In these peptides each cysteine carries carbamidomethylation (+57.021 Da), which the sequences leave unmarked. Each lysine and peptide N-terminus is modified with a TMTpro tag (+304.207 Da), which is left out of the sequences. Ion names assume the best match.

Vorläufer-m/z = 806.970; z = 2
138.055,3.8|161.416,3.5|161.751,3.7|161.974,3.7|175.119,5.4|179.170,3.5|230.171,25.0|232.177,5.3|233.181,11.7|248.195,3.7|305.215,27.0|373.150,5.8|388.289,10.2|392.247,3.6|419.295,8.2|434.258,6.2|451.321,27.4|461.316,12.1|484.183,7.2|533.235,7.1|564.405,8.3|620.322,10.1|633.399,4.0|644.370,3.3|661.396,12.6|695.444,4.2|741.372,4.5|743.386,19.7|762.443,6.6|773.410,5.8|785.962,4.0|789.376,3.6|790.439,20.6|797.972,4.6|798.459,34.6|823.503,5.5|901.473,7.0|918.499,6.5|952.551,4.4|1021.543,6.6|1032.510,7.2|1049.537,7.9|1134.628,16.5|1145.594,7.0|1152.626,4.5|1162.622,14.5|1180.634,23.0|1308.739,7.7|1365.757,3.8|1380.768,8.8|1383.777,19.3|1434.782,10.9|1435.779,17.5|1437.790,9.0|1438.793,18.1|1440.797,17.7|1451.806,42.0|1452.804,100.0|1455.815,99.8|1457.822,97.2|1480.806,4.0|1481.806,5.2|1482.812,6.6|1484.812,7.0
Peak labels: 451.32 y1 +K; 564.41 y2 +L; 695.44 y3 +M; 823.50 y4 +Q; 952.55 y5 +E; 1152.63 y7 +AE; 461.32 b1 +R; 661.40 b3 +AE; 790.44 b4 +E; 918.50 b5 +Q; 1049.54 b6 +M; 1162.62 b7 +L; 644.37 b3-NH3; 773.41 b4-NH3; 901.47 b5-NH3; 1032.51 b6-NH3; 1145.59 b7-NH3; 633.40 a3; 762.44 a4; 1021.54 a6; 1134.63 a7; 797.97 precursor-H2O 2+; 798.46 precursor-NH3 2+; 305.22 intact tag
Possible sequences:
* RAEEQMLK - 99%
Modified residues: only the fixed ones
Formula: C57[13C]14H123N15[15N]4O20S
Monoisotopic mass: 1611.9264 Da
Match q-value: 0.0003

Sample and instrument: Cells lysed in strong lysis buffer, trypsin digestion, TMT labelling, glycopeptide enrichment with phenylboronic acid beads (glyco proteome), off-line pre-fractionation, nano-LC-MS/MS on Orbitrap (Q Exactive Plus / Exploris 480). The sample: organism: Homo sapiens; influenza A virus; strain: A549; material: cells; fraction: F13. The protease used was trypsin. Fragmentation by HCD.